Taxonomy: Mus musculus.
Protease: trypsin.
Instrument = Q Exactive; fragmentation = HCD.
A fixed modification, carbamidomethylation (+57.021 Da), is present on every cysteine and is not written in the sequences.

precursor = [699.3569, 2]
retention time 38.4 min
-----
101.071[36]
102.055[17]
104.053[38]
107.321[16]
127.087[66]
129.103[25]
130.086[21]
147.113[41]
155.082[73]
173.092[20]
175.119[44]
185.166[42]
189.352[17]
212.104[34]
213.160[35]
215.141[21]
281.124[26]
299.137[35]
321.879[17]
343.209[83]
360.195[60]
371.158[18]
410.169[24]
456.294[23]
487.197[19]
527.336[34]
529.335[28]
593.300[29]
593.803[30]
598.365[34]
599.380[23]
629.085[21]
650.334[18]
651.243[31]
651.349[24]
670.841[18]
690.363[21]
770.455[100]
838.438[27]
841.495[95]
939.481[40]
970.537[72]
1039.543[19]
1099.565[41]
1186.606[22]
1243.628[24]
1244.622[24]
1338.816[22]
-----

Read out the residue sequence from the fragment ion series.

Given a precursor m/z of 699.3569 and a charge of 2+, the neutral mass equals 1396.699 Da.

Reading the y ions from the C-terminus, with water plus a proton (19.018) as the start:
y1 175.119: +156.101 = R
y3 343.209: +168.090 = possibly A + P (order not shown)
y4 456.294: +113.085 = L/I
y5 527.336: +71.042 = A
y6 598.365: +71.029 = A
y8 770.455: +172.090 = possibly A + T (order not shown)
y9 841.495: +71.040 = A
y10 970.537: +129.042 = E
y11 1099.565: +129.028 = E
y12 1186.606: +87.041 = S
y13 1243.628: +57.022 = G
The last y ion falls 154.08 short of MH+, which corresponds to possibly G + P (order not shown)

b series, N-terminal end first, starting from the mass of a proton (1.007):
b2 155.082: +154.075 = possibly G + P (order not shown)
b3 212.104: +57.022 = G
b4 299.137: +87.033 = S

So far the sequence reads [154.075]GSEEA[172.090]AAL[168.090]R, with masses in place of the unread parts. L is written for L/I.

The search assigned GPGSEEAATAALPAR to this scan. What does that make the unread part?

Gap 154.075 -> GP (154.074)
Gap 172.090 -> AT (172.085)
Gap 168.090 -> PA (168.090)
Total: 1396.695 Da calculated, 1396.699 Da from the precursor.

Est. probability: 0.99
What each peak is: imm E at 102.055; a2+ at 127.087; b2+ at 155.082; internal AT at 173.092; y1+ at 175.119; b3+ at 212.104; b4-H2O+ at 281.124; b4+ at 299.137; y3+ at 343.209; internal PGSE at 371.158; b5-H2O+ at 410.169; y4+ at 456.294; y5+ at 527.336; y12++ at 593.803; y6+ at 598.365; y14++ at 670.841; precursor-H2O++ at 690.363; y8+ at 770.455; y9+ at 841.495; y10+ at 970.537; y11+ at 1099.565; y12+ at 1186.606; y13+ at 1243.628; y13+ isotope at 1244.622